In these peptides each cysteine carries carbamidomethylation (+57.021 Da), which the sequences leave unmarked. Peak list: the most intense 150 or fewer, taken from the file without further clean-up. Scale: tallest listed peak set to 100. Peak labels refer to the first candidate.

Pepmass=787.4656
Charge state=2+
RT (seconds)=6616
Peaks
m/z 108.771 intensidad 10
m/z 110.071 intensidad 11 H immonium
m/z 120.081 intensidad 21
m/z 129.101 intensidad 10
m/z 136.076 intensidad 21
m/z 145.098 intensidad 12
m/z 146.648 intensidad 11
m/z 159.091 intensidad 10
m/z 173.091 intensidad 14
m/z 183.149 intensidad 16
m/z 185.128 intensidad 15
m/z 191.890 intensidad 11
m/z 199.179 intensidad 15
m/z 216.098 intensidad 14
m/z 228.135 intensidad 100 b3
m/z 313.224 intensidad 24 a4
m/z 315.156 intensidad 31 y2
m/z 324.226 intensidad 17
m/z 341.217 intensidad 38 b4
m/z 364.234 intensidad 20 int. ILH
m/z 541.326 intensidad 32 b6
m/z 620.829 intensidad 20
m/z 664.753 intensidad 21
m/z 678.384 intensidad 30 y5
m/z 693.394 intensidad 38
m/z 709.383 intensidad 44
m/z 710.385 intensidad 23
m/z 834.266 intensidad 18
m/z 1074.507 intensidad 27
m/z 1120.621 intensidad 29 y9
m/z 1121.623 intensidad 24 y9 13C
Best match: AGVLLSEILHLLCK[Label:13C(6)15N(2)]
Match confidence: probable, 90%
Modifications: a heavy SILAC label on K14
Elemental formula: C65[13C]6H124N16[15N]2O19S
Precursor mass error: +0.9 ppm
Source protein: Eukaryotic translation initiation factor 4 gamma 3 (EIF4G3, O43432)
Location: 1352-1365
Observed mass: 1572.917 Da

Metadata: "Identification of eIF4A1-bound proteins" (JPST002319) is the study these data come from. The sample was prepared from Homo sapiens. Conditions of this sample: strain: HEK293; material: cells; extract: streptavidin pulldown; silac mix: light naive cells vs heavy SBP-tagged eIF4A1-expressing cells. Protein cleavage by trypsin. The mass spectrometer was Q Exactive.